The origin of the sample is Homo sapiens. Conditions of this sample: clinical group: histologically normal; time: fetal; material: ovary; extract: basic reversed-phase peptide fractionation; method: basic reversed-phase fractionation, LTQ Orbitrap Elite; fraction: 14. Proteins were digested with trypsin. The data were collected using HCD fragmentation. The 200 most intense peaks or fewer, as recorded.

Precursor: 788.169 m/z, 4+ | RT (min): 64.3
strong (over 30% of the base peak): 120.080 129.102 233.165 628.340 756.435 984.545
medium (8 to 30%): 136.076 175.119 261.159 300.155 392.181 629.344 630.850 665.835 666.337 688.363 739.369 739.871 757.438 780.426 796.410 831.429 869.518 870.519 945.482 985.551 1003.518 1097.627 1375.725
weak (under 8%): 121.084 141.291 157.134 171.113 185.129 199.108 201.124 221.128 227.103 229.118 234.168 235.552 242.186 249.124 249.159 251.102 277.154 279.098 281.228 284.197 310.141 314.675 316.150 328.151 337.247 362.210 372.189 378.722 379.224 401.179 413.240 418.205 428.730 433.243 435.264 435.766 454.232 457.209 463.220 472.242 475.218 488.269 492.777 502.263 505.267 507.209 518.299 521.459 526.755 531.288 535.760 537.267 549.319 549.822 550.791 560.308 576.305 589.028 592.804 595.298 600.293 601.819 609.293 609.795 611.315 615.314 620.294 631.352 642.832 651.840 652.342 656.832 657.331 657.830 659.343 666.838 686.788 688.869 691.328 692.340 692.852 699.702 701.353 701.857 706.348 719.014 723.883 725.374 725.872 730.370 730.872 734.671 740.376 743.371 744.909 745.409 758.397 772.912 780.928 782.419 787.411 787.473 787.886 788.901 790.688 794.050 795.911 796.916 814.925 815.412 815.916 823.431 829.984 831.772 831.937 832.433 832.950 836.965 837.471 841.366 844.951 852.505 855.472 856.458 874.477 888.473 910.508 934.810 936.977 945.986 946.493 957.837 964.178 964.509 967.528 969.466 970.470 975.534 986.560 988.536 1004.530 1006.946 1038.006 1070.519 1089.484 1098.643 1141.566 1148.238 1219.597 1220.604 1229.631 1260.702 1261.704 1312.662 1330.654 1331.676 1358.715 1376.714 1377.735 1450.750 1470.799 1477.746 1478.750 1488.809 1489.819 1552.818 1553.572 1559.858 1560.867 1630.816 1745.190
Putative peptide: FLKEERAEPETFLALDYLDIKPINER
Confidence: near certain, 99%
Other possibilities: nothing close
Molecular formula: C144H225N35O44
Explained intensity: 73%
Bond coverage: 20 of 25
Protein match: Structural maintenance of chromosomes protein 1B (SMC1B, Q8NDV3)
Residues: 559-584
Order taken from the database: F1-L2, K3-E4, E5-A7, N24-E25
Identified fragments: y5 = 628.340, y8 = 984.545, a2 = 233.165, imm(F) = 120.080, y6 = 756.435, y7 = 869.518, y5 M+1 = 629.344, b11++ = 665.835, imm(Y) = 136.076, y8 M+1 = 985.551, b8 = 1003.518, y9 = 1097.627, y1 = 175.119, b12++ = 739.369, internal LDY = 392.181, y11 = 1375.725, y6 M+1 = 757.438, internal ALD = 300.155, b12++ M+1 = 739.871, b14++ = 831.429, y7 M+1 = 870.519, b11++ M+1 = 666.337, y10++ = 630.850, y11++ = 688.363, b2 = 261.159, y13++ = 780.426, b16++ = 945.482, b13++ M+1 = 796.410, y13++ M+1 = 780.928, y14++ = 836.965, b11-H2O++ = 656.832, b14++ M+1 = 831.937, b10++ = 615.314, internal PET = 328.151, b11 = 1330.654, y12++ M+1 = 745.409, b12-H2O++ = 730.370, y12++ = 744.909, b16++ M+1 = 945.986, b13++ = 795.911, b8++ = 502.263, internal ALDY = 463.220, y12 M+1 = 1489.819, y6++ = 378.722, internal LA-CO = 157.134, y8++ = 492.777, b12++ M+2 = 740.376, internal EP = 227.103, y14++ M+1 = 837.471, y3 = 418.205, y8-NH3 = 967.528, internal LALD = 413.240, y12 = 1488.809, y10 = 1260.702, y11++ M+1 = 688.869, y10 M+1 = 1261.704, b16++ M+2 = 946.493, a2 M+1 = 234.168, internal DYLD = 507.209, y5-NH3 = 611.315, internal LK = 242.186, y15++ = 910.508, b11++ M+2 = 666.838, b12 = 1477.746, internal TF-CO = 221.128, internal DY-CO = 251.102, y9++ = 549.319, b11-H2O = 1312.662, b11-H2O++ M+1 = 657.331, y13 = 1559.858, internal TF = 249.124, internal PETFLA = 659.343, internal PETF = 475.218, internal LA = 185.129, y5++ = 314.675, internal LD = 229.118, b7-H2O = 856.458, internal EP-CO = 199.108, imm(F) M+1 = 121.084, b13++ M+2 = 796.916, y13 M+1 = 1560.867, internal DY = 279.098, b12-H2O++ M+1 = 730.872, y7++ = 435.264, y7++ M+1 = 435.766, internal TFLA = 433.243, y3-NH3 = 401.179, internal YL-CO = 249.159, y4 = 531.288, b14++ M+2 = 832.433, internal PET-H2O = 310.141, y8 M+2 = 986.560, y10++ M+1 = 631.352, y9++ M+1 = 549.822, internal YL = 277.154, b12 M+1 = 1478.750, b9++ = 550.791, internal LDYL = 505.267, y12-H2O = 1470.799, internal LD-CO = 201.124, b4 = 518.299, b7 = 874.477, b11-H2O++ M+2 = 657.830, internal TFL = 362.210, b16-NH3++ = 936.977, y6++ M+1 = 379.224, internal PINE = 454.232